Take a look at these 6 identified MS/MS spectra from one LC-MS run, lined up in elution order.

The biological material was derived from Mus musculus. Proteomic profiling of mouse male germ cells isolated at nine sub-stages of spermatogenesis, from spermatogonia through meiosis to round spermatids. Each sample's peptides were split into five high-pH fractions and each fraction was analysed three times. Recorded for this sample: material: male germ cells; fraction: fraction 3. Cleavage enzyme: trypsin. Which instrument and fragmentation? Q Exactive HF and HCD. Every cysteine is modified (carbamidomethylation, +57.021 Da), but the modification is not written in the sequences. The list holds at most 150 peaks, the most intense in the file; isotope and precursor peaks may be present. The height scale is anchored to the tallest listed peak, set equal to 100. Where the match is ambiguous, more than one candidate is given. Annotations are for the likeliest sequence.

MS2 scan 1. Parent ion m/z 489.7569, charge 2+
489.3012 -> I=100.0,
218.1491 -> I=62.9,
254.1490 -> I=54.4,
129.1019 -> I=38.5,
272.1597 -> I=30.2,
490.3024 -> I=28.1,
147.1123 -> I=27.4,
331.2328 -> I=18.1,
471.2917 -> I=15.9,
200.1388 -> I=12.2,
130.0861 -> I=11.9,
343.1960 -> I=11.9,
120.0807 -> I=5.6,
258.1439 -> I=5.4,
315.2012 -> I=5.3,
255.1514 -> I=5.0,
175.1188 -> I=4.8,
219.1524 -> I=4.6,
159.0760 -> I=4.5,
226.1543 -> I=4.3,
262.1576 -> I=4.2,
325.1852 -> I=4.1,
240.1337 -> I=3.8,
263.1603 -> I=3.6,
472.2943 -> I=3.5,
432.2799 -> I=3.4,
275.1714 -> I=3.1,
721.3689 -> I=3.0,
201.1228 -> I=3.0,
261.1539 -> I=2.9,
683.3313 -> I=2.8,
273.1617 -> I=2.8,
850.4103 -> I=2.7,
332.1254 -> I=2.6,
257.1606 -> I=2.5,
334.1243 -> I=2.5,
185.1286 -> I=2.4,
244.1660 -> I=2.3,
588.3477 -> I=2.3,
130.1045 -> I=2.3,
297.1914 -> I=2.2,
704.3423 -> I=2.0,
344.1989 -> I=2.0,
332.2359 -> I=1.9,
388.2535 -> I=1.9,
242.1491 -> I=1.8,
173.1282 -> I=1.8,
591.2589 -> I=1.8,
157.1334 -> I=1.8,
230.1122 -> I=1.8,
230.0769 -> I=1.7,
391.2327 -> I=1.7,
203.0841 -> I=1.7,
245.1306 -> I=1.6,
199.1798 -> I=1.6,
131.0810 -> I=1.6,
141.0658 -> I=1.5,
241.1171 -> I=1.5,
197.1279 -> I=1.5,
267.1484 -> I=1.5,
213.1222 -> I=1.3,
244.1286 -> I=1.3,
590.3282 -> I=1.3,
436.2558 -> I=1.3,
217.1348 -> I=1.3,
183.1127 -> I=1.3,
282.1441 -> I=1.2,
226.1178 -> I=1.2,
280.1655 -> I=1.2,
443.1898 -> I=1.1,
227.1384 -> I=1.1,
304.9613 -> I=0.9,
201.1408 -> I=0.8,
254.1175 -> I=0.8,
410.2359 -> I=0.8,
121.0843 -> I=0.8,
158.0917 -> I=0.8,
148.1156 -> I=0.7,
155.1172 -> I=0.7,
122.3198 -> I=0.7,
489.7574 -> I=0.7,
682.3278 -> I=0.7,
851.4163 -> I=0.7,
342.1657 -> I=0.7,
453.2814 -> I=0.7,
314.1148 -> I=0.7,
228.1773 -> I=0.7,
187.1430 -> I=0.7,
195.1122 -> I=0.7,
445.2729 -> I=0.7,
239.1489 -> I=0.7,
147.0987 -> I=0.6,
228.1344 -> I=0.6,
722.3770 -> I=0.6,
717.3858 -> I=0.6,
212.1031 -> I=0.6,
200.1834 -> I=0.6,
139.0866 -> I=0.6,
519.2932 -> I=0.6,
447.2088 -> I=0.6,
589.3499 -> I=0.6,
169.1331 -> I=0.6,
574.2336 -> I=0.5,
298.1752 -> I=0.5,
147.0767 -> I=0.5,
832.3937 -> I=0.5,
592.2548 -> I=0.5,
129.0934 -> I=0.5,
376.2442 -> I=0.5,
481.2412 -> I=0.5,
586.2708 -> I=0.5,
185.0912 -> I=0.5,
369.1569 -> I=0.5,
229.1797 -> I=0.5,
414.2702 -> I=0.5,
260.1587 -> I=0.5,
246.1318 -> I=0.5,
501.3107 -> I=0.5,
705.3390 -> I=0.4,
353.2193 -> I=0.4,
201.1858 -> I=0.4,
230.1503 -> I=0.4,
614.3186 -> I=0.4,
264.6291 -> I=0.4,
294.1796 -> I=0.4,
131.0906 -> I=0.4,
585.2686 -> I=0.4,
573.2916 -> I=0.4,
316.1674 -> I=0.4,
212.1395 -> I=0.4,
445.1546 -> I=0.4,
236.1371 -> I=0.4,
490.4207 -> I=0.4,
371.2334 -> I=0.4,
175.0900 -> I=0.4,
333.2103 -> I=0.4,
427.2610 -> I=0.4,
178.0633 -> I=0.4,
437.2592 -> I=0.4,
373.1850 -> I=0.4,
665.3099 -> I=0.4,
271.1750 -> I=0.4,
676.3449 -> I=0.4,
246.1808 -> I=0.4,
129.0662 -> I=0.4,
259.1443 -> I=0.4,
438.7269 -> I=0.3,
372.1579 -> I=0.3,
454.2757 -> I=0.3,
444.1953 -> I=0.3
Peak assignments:
- y_1-H2O, 129.1019
- y_1-NH3, 130.0861
- y_1-H2O M+1, 130.1045
- y_1-NH3 M+1, 131.0906
- y_1, 147.1123
- y_1 M+1, 148.1156
- a_2, 230.1503
- b_2-H2O, 240.1337
- b_2-NH3, 241.1171
- y_2-H2O, 257.1606
- b_2, 258.1439
- b_2 M+1, 259.1443
- y_2, 275.1714
- b_3-NH3, 372.1579
- y_3, 388.2535
- b_4-NH3, 443.1898
- b_4-NH3 M+1, 444.1953
- precursor-NH3(2+), 481.2412
- precursor(2+), 489.7574
- y_4, 519.2932
- b_5-NH3, 574.2336
- y_5, 590.3282
- b_5, 591.2589
- a_6, 676.3449
- b_6, 704.3423
- y_6, 721.3689
- y_6 M+1, 722.3770
- b_7, 832.3937
- y_7, 850.4103
- y_7 M+1, 851.4163
Putative peptide: KEMAMLQK
Chance of being right: 99%
Close rivals: n/a
Explained intensity: 20% | Cleavages seen: 7 of 7 | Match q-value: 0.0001 | Taxon: Mus musculus | Precursor neutral mass: 977.499 Da

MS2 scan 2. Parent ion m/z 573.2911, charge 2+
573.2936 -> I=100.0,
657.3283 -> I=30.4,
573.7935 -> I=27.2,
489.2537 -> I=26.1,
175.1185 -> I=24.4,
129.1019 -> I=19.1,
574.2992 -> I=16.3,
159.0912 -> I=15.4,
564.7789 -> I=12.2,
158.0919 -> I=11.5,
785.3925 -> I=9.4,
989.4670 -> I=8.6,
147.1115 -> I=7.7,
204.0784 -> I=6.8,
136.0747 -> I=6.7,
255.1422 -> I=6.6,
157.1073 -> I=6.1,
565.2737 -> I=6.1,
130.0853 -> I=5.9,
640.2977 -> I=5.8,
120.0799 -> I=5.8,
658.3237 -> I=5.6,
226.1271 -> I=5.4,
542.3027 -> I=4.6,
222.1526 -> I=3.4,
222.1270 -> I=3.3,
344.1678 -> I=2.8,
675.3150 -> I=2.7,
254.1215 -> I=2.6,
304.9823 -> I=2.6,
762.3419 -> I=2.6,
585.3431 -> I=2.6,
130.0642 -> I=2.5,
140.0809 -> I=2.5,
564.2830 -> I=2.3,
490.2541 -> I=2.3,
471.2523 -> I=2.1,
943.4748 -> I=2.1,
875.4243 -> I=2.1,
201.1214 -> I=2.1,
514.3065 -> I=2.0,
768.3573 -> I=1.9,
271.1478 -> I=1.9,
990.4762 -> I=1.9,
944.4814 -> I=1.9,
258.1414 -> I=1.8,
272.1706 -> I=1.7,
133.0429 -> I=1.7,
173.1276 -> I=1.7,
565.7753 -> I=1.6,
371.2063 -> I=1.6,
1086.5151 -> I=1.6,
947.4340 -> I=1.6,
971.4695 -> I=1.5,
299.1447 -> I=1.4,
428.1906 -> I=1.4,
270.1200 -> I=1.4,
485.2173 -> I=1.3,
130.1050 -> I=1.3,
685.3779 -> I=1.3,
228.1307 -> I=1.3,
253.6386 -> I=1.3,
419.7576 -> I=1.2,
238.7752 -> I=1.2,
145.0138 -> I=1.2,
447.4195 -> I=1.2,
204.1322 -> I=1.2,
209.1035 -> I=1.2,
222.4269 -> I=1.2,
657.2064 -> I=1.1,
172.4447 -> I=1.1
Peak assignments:
- y_1-H2O, 157.1073
- y_1-NH3, 158.0919
- Imm-W, 159.0912
- int. LS-CO, 173.1276
- y_1, 175.1185
- int. LS, 201.1214
- int. NL, 228.1307
- b_2-NH3, 254.1215
- b_2, 271.1478
- y_2-NH3, 344.1678
- y_3, 489.2537
- y_3 M+1, 490.2541
- a_5, 514.3065
- b_5, 542.3027
- precursor-H2O(2+), 564.2830
- precursor-NH3(2+), 564.7789
- precursor(2+), 573.2936
- precursor(2+) M+1, 573.7935
- precursor(2+) M+2, 574.2992
- b_6-NH3, 640.2977
- b_6, 657.3283
- y_5, 675.3150
- y_6, 762.3419
- b_7-NH3, 768.3573
- b_7, 785.3925
- y_7, 875.4243
- a_8, 943.4748
- a_8 M+1, 944.4814
- b_8, 971.4695
- y_8, 989.4670
- y_8 M+1, 990.4762
Putative peptide: RNLSADQWR
Chance of being right: 99%
Close rivals: n/a
Explained intensity: 73% | Cleavages seen: 8 of 8 | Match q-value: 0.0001 | Taxon: Mus musculus | Precursor neutral mass: 1144.568 Da

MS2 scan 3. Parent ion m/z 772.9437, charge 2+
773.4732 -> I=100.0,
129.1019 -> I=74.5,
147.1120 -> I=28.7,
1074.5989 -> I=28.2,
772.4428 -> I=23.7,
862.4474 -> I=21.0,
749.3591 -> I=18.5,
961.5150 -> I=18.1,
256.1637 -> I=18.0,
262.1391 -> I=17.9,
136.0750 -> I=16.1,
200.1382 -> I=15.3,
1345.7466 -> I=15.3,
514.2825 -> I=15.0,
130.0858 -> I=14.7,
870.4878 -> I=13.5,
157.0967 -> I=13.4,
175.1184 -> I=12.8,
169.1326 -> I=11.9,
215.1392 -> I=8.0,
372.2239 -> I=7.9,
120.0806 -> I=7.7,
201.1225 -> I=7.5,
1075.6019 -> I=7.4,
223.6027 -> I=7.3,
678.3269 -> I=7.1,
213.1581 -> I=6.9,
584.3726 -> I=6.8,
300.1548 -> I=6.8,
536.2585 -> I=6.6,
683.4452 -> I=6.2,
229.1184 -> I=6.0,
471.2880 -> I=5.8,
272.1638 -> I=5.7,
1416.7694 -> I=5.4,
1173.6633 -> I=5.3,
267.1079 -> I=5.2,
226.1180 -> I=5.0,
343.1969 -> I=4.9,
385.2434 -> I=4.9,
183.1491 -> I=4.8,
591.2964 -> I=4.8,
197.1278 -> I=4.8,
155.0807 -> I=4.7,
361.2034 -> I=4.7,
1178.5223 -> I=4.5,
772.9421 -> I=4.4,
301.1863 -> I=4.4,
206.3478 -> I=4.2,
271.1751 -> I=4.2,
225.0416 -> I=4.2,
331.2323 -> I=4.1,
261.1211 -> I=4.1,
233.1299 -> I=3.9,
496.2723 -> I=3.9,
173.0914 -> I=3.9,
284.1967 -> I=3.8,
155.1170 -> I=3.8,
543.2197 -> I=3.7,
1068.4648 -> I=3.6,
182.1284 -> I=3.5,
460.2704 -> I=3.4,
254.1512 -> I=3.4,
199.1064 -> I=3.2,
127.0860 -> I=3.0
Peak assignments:
- y_1-H2O, 129.1019
- y_1-NH3, 130.0858
- y_1, 147.1120
- int. AT-H2O, 155.0807
- int. AT, 173.0914
- b_2-H2O, 182.1284
- b_2, 200.1382
- int. EV-CO, 201.1225
- int. VL, 213.1581
- int. EV, 229.1184
- y_2, 262.1391
- int. AVL, 284.1967
- b_3, 301.1863
- y_3-H2O, 343.1969
- y_3, 361.2034
- b_4, 372.2239
- int. TAVL, 385.2434
- b_5, 471.2880
- b_6, 584.3726
- y_5, 591.2964
- y_6, 678.3269
- b_7, 683.4452
- y_7, 749.3591
- precursor(2+), 772.9421
- y_8, 862.4474
- y_9, 961.5150
- y_10, 1074.5989
- y_10 M+1, 1075.6019
- y_11, 1173.6633
- y_13, 1345.7466
- y_14, 1416.7694
Putative peptide: KATAVLVIASTEVDK
Chance of being right: 99%
Close rivals: n/a
Explained intensity: 52% | Cleavages seen: 13 of 14 | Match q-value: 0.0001 | Taxon: Mus musculus | Precursor neutral mass: 1543.873 Da

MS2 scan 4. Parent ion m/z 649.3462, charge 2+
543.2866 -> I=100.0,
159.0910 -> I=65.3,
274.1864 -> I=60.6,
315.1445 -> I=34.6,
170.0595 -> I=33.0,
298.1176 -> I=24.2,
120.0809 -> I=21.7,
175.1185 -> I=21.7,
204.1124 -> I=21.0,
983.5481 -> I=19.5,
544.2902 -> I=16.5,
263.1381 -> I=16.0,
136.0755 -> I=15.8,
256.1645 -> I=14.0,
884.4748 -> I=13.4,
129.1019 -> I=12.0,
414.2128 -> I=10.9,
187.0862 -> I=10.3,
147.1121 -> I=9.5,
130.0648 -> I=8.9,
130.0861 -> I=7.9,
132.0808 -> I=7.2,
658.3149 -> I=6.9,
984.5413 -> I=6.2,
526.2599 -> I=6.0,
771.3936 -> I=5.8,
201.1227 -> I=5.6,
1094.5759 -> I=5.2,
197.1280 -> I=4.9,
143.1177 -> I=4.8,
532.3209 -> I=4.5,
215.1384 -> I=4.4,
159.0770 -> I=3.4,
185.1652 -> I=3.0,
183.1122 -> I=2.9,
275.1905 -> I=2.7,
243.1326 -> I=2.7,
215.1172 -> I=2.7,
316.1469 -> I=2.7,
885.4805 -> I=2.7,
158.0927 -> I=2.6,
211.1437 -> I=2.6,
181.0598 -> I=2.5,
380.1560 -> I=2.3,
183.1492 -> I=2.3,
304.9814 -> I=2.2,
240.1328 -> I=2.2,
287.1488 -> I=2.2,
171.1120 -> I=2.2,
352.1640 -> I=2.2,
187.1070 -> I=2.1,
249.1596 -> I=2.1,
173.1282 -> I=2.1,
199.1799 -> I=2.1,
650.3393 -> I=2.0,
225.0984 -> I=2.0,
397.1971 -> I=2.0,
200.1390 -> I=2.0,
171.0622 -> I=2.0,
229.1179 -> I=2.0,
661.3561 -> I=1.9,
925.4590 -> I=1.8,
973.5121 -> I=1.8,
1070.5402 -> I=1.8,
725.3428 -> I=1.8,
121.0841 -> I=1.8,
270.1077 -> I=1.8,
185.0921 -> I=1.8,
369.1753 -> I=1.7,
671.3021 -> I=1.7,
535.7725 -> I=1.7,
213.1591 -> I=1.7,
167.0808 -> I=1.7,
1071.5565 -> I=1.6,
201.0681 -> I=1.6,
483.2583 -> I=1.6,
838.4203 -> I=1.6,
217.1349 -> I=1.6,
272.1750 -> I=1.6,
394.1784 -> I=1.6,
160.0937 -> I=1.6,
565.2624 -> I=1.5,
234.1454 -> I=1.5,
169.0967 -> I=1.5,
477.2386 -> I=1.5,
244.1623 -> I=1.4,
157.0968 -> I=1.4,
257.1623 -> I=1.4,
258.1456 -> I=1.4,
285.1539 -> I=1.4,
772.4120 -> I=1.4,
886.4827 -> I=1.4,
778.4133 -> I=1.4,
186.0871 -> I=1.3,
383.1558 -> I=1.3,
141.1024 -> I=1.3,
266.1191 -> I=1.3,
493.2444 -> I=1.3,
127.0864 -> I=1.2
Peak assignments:
- y_1-NH3, 158.0927
- Imm-W, 159.0910
- Imm-W M+1, 160.0937
- y_1, 175.1185
- int. VL-CO, 185.1652
- int. LD-CO, 201.1227
- int. VL, 213.1591
- int. LD, 229.1179
- y_2-NH3, 257.1623
- y_5-H2O(2+), 263.1381
- int. DPG, 270.1077
- y_2, 274.1864
- y_2 M+1, 275.1905
- a_2, 287.1488
- b_2-NH3, 298.1176
- b_2, 315.1445
- b_2 M+1, 316.1469
- int. PGDV, 369.1753
- b_3, 414.2128
- y_5-NH3, 526.2599
- y_5, 543.2866
- y_5 M+1, 544.2902
- y_6, 658.3149
- y_7, 771.3936
- y_8, 884.4748
- y_8 M+1, 885.4805
- y_8 M+2, 886.4827
- y_9, 983.5481
- y_10-NH3, 1094.5759
Putative peptide: WQVLLDPGDVR
Chance of being right: 99%
Close rivals: n/a
Explained intensity: 61% | Cleavages seen: 7 of 10 | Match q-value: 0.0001 | Taxon: Mus musculus | Precursor neutral mass: 1296.678 Da

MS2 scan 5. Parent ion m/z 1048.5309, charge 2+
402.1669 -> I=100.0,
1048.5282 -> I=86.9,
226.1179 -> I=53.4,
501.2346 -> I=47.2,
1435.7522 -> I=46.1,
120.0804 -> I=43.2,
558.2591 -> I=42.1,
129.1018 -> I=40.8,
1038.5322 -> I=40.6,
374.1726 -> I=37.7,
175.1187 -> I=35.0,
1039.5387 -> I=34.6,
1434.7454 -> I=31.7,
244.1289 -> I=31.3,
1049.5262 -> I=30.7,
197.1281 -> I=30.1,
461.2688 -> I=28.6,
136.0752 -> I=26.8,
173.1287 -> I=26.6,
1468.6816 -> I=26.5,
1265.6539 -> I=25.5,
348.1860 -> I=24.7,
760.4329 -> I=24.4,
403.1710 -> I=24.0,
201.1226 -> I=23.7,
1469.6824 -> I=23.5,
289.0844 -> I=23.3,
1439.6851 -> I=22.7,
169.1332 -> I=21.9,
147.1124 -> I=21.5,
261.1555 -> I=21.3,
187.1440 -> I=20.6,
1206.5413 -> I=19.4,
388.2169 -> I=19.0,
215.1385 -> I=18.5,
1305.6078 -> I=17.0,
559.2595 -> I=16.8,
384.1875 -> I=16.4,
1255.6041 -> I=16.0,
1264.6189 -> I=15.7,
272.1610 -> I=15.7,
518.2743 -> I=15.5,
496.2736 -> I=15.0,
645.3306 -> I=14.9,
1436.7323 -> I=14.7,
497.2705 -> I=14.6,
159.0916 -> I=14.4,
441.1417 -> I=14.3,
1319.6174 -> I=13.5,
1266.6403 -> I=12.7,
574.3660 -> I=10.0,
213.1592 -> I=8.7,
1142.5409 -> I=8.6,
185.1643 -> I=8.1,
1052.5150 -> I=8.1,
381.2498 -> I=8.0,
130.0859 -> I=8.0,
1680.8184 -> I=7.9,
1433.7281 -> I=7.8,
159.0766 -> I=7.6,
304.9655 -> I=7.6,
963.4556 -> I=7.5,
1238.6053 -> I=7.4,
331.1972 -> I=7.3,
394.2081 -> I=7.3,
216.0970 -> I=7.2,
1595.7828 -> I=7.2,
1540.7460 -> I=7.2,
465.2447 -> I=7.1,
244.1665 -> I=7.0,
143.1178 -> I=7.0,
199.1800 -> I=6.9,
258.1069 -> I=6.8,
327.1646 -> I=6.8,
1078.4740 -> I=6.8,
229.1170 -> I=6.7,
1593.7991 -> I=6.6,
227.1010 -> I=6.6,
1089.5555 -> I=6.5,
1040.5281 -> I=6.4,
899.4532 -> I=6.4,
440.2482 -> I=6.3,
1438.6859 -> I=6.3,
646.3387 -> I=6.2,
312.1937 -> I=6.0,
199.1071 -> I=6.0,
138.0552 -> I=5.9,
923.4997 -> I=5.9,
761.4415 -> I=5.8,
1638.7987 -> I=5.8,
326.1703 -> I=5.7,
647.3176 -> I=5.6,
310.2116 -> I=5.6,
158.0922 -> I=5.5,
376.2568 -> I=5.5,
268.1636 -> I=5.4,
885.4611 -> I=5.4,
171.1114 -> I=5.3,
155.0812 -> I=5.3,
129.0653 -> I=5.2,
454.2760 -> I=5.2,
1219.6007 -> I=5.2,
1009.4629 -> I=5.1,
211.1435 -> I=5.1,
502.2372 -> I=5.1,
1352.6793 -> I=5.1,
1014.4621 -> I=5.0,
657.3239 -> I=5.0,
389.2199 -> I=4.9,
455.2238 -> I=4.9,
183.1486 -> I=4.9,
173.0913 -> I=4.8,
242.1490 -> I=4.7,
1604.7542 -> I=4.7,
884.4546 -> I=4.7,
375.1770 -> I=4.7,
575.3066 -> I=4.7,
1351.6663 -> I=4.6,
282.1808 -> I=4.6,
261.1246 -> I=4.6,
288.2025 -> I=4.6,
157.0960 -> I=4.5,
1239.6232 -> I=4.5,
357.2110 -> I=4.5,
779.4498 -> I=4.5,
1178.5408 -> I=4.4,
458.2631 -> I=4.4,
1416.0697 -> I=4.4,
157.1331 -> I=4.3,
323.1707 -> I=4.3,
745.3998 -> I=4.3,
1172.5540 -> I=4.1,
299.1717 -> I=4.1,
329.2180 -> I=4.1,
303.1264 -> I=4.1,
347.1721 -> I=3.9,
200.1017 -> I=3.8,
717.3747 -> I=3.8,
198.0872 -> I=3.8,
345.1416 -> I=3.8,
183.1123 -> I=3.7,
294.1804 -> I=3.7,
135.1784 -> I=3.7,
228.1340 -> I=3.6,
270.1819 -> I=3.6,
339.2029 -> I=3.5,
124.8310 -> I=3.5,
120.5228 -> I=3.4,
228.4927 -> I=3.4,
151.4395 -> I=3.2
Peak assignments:
- y_1-H2O, 129.1018
- y_1-NH3, 130.0859
- Imm-Y, 136.0752
- y_1, 147.1124
- Imm-W, 159.0916
- b_3-H2O, 226.1179
- b_3, 244.1289
- y_2, 261.1555
- int. ITG, 272.1610
- a_4, 329.2180
- b_4-H2O, 339.2029
- y_3, 348.1860
- b_4, 357.2110
- b_5-H2O, 440.2482
- b_5, 458.2631
- y_4, 461.2688
- b_6-H2O, 497.2705
- y_6, 760.4329
- y_6 M+1, 761.4415
- precursor(2+), 1048.5282
- y_9, 1089.5555
- y_12, 1468.6816
- y_12 M+1, 1469.6824
- y_14, 1638.7987
Putative peptide: GSVITGIYSEDDVWILSNK
Chance of being right: 99%
Close rivals: n/a
Explained intensity: 26% | Cleavages seen: 10 of 18 | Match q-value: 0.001 | Taxon: Mus musculus | Precursor neutral mass: 2095.047 Da

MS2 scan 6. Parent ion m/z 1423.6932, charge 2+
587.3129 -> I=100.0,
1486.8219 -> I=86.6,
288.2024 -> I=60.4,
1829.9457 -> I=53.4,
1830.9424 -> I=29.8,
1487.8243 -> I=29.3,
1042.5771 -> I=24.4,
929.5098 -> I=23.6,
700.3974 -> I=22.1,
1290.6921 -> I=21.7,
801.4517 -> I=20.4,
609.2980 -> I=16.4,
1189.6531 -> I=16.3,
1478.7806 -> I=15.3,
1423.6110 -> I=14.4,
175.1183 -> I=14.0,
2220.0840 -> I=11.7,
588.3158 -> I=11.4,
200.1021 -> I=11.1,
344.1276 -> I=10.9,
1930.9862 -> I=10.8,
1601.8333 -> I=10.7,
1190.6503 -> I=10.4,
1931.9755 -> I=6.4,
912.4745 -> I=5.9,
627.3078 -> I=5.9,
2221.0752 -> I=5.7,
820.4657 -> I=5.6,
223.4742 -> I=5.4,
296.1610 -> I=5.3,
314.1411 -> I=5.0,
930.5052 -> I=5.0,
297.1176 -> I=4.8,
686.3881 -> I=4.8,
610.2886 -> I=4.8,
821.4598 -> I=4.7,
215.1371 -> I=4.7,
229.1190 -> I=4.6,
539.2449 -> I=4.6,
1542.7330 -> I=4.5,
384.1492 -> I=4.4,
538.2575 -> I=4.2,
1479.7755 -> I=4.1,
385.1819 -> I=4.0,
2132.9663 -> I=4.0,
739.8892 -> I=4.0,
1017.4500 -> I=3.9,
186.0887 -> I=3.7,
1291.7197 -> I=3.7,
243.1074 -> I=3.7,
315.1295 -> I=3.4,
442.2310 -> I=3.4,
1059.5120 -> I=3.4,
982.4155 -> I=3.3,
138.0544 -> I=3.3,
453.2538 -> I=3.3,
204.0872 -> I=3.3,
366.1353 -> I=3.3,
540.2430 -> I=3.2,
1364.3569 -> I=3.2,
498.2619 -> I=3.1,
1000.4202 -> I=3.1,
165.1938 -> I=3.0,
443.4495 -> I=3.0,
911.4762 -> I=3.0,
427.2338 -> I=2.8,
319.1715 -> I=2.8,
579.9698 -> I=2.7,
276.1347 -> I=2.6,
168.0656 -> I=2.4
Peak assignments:
- y_1, 175.1183
- int. NA, 186.0887
- int. AQ, 200.1021
- a_2, 215.1371
- int. DL, 229.1190
- int. QN, 243.1074
- y_2, 288.2024
- b_3-H2O, 296.1610
- int. PMD, 344.1276
- int. AQNA, 385.1819
- b_4, 442.2310
- b_5-H2O, 538.2575
- b_5-NH3, 539.2449
- int. PMDPV, 540.2430
- y_5, 587.3129
- y_5 M+1, 588.3158
- b_6-H2O, 609.2980
- b_6-NH3, 610.2886
- b_6, 627.3078
- int. PVTFIQ, 686.3881
- y_6, 700.3974
- y_7, 801.4517
- y_8-NH3, 912.4745
- y_8, 929.5098
- y_8 M+1, 930.5052
- b_10-NH3, 1000.4202
- b_10, 1017.4500
- y_9, 1042.5771
- y_10, 1189.6531
- y_10 M+1, 1190.6503
- y_11, 1290.6921
- y_13, 1486.8219
- y_13 M+1, 1487.8243
- y_14, 1601.8333
- y_16, 1829.9457
- y_16 M+1, 1830.9424
- y_17, 1930.9862
- y_17 M+1, 1931.9755
- y_20, 2220.0840
- y_20 M+1, 2221.0752
Putative peptide: ELAQNASSDTPMDPVTFIQTLPSDLR
Chance of being right: 99%
Close rivals: n/a
Explained intensity: 84% | Cleavages seen: 15 of 25 | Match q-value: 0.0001 | Taxon: Mus musculus | Precursor neutral mass: 2845.372 Da